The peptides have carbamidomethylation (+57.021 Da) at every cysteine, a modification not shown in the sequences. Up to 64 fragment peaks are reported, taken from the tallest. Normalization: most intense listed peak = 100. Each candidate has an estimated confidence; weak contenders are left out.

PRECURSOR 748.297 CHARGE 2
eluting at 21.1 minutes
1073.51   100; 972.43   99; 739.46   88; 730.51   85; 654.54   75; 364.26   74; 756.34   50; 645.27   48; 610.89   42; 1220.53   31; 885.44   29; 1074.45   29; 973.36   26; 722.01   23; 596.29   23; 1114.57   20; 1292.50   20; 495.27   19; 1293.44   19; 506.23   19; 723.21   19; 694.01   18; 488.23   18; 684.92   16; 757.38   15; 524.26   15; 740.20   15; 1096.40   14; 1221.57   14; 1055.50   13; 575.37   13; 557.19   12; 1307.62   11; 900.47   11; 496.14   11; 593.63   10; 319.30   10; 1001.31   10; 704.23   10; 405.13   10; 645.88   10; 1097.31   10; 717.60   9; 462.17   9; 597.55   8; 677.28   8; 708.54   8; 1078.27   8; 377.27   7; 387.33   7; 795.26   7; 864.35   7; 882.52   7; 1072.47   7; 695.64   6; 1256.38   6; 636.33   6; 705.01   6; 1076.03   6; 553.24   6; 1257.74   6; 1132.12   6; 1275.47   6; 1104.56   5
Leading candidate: STSFTSECTMCGK 0.99
Modified residues: only the fixed ones | Monoisotopic mass: 1494.5789 Da | Bond coverage: 10 of 12 | Precursor neutral mass: 1494.579 Da | Residues whose order the peaks leave open: S1-T2, G12-K13
Identified fragments:
1073.51   100 <y9>; 972.43   99 <y8>; 739.46   88 <precursor-18^2>; 730.51   85 <?>; 654.54   75 <y11^2>; 364.26   74 <y3>; 756.34   50 <y6>; 645.27   48 <y11-18^2>; 610.89   42 <y10^2>; 1220.53   31 <y10>; 885.44   29 <y7>; 1074.45   29 <y9 iso1>; 973.36   26 <y8 iso1>; 722.01   23 <?>; 596.29   23 <y5>; 1114.57   20 <b10-18>; 1292.50   20 <b11>; 495.27   19 <y4>; 1293.44   19 <b11 iso1>; 506.23   19 <b5-18>; 723.21   19 <?>; 694.01   18 <?>; 488.23   18 <?>; 684.92   16 <?>; 757.38   15 <y6 iso1>; 524.26   15 <b5>; 740.20   15 <?>; 1096.40   14 <?>; 1221.57   14 <y10 iso1>; 1055.50   13 <y9-18>; 575.37   13 <?>; 557.19   12 <?>; 1307.62   11 <y11>; 900.47   11 <b8>; 496.14   11 <?>; 593.63   10 <?>; 319.30   10 <?>; 1001.31   10 <b9>; 704.23   10 <?>; 405.13   10 <b4-18>; 645.88   10 <?>; 1097.31   10 <?>; 717.60   9 <?>; 462.17   9 <?>; 597.55   8 <?>; 677.28   8 <?>; 708.54   8 <?>; 1078.27   8 <?>; 377.27   7 <?>; 387.33   7 <?>; 795.26   7 <?>; 864.35   7 <?>; 882.52   7 <b8-18>; 1072.47   7 <?>; 695.64   6 <?>; 1256.38   6 <?>; 636.33   6 <?>; 705.01   6 <?>; 1076.03   6 <?>; 553.24   6 <?>; 1257.74   6 <?>; 1132.12   6 <?>; 1275.47   6 <b11-17>; 1104.56   5 <a10>

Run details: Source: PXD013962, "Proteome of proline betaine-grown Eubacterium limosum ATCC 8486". The sample was obtained from Eubacterium limosum. Sample conditions: strain: ATCC 8486; material: cells; medium: defined medium with 50 mM proline betaine; treatment: growth substrate proline betaine. Digestion was done with trypsin. MS used: Orbitrap Fusion. Fragment masses are of low resolution, good to about 0.5 m/z.